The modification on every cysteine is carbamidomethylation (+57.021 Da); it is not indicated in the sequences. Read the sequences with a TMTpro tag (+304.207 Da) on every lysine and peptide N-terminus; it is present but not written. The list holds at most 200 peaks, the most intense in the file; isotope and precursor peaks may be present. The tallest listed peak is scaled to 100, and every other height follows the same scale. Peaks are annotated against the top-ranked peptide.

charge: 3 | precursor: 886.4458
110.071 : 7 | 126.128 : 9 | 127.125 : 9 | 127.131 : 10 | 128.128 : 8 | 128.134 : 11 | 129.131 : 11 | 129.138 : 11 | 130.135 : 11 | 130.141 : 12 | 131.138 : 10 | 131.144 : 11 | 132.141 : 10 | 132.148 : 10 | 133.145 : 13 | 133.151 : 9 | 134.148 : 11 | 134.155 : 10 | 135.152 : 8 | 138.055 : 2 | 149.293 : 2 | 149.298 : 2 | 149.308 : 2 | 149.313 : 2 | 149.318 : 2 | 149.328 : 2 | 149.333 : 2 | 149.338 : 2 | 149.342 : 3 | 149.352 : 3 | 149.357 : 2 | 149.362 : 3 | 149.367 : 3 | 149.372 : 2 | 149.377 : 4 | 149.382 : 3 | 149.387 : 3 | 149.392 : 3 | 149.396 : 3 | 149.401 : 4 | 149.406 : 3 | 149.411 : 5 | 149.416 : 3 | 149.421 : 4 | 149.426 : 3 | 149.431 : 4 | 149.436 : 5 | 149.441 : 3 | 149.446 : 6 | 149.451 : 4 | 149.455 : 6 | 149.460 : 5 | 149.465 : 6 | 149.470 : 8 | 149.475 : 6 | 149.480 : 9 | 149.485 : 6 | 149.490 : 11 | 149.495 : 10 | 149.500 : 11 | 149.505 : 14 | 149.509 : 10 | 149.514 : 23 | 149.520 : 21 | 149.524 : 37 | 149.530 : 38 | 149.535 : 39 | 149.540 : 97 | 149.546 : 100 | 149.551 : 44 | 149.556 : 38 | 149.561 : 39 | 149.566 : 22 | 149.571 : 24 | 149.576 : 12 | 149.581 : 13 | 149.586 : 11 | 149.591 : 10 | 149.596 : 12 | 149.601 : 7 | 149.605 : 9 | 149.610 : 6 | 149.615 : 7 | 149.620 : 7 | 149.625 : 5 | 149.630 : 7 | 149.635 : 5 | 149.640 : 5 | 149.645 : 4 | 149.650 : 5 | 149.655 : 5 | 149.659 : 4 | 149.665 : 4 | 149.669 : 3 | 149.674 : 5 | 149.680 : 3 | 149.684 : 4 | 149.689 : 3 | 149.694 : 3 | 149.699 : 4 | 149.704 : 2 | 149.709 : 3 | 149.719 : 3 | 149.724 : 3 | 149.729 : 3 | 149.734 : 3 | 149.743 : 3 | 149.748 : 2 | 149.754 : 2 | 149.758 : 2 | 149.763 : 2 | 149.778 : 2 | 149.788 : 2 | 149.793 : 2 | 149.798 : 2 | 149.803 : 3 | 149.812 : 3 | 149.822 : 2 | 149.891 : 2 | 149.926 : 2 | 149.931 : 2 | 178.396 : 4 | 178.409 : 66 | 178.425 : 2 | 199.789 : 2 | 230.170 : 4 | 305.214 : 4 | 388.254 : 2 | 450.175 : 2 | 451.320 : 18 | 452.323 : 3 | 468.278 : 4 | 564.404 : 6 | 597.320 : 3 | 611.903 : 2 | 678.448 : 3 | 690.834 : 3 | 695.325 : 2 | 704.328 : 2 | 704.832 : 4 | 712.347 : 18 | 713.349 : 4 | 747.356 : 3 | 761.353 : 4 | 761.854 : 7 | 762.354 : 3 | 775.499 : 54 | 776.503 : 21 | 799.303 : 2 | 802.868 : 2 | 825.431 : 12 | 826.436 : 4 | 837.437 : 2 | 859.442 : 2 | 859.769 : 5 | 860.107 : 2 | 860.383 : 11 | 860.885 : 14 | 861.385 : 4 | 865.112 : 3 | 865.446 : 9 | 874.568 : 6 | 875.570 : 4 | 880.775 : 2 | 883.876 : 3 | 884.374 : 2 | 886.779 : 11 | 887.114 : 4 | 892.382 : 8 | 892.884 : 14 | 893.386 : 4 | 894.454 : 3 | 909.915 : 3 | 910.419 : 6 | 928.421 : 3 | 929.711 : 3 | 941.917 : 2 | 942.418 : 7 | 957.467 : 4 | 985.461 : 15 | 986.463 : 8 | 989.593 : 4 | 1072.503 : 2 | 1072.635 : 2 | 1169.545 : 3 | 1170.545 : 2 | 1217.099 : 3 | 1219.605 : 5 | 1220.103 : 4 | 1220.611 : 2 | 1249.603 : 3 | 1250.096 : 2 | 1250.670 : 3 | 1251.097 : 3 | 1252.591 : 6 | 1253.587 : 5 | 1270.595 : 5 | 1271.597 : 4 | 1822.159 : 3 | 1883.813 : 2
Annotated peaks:
- y4, 775.499
- y4 13C, 776.503
- b3, 712.347
- y1, 451.320
- b5, 985.461
- b12++ 13C, 892.884
- reporter, 133.145
- reporter, 130.141
- b4, 825.431
- reporter, 130.135
- reporter, 129.138
- reporter, 128.134
- reporter, 131.144
- reporter, 129.131
- reporter, 134.148
- reporter, 132.148
- reporter, 134.155
- reporter, 132.141
- reporter, 131.138
- reporter, 127.131
- reporter, 127.125
- precursor-CH4SO+++ 13C, 865.446
- reporter, 133.151
- reporter, 126.128
- reporter, 128.128
- b5 13C, 986.463
- b12++, 892.382
- reporter, 135.152
- immonium H, 110.071
- b10++ 13C, 761.854
- y2, 564.404
- b8-H2O, 1252.591
- y5, 874.568
- b8, 1270.595
- b8-H2O 13C, 1253.587
- y6, 989.593
- b1, 468.278
- b10++, 761.353
- tag ion, 305.214
- y5 13C, 875.570
- a5, 957.467
- b3 13C, 713.349
- b12++ 13C2, 893.386
- b8 13C, 1271.597
- b4 13C, 826.436
- b7, 1169.545
- y3, 678.448
- precursor-CH4SO+++, 865.112
- y8, 1250.670
- b2, 597.320
- y1 13C, 452.323
- b12-NH3++, 883.876
- b10++ 13C2, 762.354
- b12-NH3++ 13C, 884.374
- precursor-NH3+++, 880.775
- y7-CH4SO, 1072.635
- b9++, 704.328
- b7 13C, 1170.545
- b13++, 941.917
- y4++, 388.254
- b9-H2O++, 695.325
Peptide call: YEDICPSTHNM(+15.99)DVPNIK, strong
Modified residues: oxidation on M11
Chemical formula: C102[13C]14H183N25[15N]4O37S2
Precursor mass error: +1.3 ppm
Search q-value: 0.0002
Residues the ladder does not order: P6-S7

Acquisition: The sample material stems from Homo sapiens. Conditions of this sample: strain: HCT116; material: cell lysate; extract: soluble fraction after 48-58 °C heat gradient; multiplexed treatments: water control, O-acetyl-ADP-ribose, ADP-ribose, nicotinamide, NAD, AMP (1 mM each). Digestion was done with trypsin. Recorded with HCD fragmentation (instrument: Orbitrap Fusion Lumos).